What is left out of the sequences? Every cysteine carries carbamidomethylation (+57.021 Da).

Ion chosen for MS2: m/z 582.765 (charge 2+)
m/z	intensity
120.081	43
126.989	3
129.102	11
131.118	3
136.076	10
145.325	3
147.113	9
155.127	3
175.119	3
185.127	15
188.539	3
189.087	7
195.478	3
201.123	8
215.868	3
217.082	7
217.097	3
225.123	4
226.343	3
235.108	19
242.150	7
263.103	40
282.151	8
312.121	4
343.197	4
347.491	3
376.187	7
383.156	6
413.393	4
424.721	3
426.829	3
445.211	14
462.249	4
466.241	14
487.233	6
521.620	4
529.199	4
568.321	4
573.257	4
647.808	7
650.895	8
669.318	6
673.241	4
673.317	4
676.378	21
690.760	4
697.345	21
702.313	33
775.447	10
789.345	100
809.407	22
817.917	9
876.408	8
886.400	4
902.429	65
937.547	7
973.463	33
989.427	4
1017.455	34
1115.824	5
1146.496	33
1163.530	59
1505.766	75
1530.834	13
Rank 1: FDLSQEMER[Label:13C(6)15N(4)] (0.99)
Modifications: a heavy SILAC label on R9; Molecular formula: C42[13C]6H75N9[15N]4O18S; Backbone bonds with an ion: 6 of 8; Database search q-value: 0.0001; Taxon: Homo sapiens; Measured neutral mass: 1163.515 Da; Residues the ladder does not order: Q5-E6, M7-E8
Explained peaks: {"immonium F": 120.081, "y1": 185.127, "internal LS": 201.123, "a2": 235.108, "b2": 263.103, "b3": 376.187, "y3": 445.211, "y5": 702.313, "y6": 789.345, "y7": 902.429, "y8": 1017.455}

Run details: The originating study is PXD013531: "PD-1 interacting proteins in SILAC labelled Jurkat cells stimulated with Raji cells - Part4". Taxon: Homo sapiens. Sample details: strain: Jurkat T cells with heavy-labelled Raji B cells; material: PD-1-OST affinity-purified complexes from cell lysate; extract: Strep-Tactin affinity purification. Digestion protease: trypsin. Instrument | Orbitrap Fusion Lumos. Charge deconvolution was applied to those fragments whose charge was readable.